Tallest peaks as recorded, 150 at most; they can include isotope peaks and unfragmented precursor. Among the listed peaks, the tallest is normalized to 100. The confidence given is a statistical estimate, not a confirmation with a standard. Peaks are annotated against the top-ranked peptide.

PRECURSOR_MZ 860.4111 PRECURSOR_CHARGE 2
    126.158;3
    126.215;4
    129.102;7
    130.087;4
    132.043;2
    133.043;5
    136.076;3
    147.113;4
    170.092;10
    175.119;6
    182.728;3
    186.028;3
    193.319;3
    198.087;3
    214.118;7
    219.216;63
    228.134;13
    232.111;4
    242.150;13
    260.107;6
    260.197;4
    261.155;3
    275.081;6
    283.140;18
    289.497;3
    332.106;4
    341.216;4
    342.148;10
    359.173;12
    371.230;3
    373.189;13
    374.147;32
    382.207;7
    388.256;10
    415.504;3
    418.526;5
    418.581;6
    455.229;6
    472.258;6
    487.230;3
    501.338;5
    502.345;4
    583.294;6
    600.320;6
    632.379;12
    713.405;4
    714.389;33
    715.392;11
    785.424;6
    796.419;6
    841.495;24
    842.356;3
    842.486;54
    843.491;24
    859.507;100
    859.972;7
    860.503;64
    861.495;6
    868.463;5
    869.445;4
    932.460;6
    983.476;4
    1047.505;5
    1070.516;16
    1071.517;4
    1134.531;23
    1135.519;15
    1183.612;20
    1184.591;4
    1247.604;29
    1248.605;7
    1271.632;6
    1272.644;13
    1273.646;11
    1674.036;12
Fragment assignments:
175.12 → y1
714.39 → y7
785.42 → y8
932.46 → y9
1247.60 → y12
214.12 → b2
374.15 → b3
868.46 → y9-CH4SO
1070.52 → y11-CH4SO
1183.61 → y12-CH4SO
283.14 → internal-APN
373.19 → internal-C[Carbamidomethyl]VL
487.23 → internal-NC[Carbamidomethyl]VL
133.04 → imm C(cam)
715.39 → y7 13C
1071.52 → y11-CH4SO 13C
1248.61 → y12 13C
Proposed peptide: VNC[Carbamidomethyl]VLSDM[Oxidation]APNATGVR, probability 99%
Bonds covered: 7 of 15
Order not shown by the fragments: V1-N2, L5-D7, P10-V15

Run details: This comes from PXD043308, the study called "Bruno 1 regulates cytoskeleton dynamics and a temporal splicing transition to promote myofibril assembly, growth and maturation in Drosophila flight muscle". Origin (species): Drosophila melanogaster. Sample conditions: material: flight muscle. For digestion, trypsin was used. Spectra were recorded on Q Exactive HF using HCD fragmentation.